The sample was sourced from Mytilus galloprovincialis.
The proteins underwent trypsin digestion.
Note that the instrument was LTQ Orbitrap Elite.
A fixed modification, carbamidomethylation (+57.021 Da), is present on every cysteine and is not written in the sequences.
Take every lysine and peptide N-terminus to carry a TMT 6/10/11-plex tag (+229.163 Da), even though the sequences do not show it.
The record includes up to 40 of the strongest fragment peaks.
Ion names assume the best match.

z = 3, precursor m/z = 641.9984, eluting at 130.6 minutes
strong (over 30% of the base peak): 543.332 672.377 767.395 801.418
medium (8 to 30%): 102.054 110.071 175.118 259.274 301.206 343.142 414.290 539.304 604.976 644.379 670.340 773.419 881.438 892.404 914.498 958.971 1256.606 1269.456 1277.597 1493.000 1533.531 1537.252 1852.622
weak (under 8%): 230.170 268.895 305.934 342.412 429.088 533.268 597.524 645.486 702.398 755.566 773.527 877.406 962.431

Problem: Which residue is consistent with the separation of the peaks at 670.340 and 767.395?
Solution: The step is 97.055; proline (P) has residue mass 97.053 and matches it.

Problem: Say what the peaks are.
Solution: 175.118 y1+ +R, 539.304 y4+ +NIH, 670.340 y5+ +M, 767.395 y6+ +P, 881.438 y7+ +N, 301.206 b1+ +A, 414.290 b2+ +L, 543.332 b3+ +E, 672.377 b4+ +E, 801.418 b5+ +E, 914.498 b6+ +L, 644.379 a4+, 773.419 a5+, 343.142 internal NPM, 102.054 immonium E, 110.071 immonium H, 230.170 intact tag

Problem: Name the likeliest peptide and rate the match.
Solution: ALEEELENPMNIHR (near certain, 99%)

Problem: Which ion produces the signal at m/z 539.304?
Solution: What appears at m/z 539.304 is y4+, namely the last 4 residues (NIHR), charge 1+.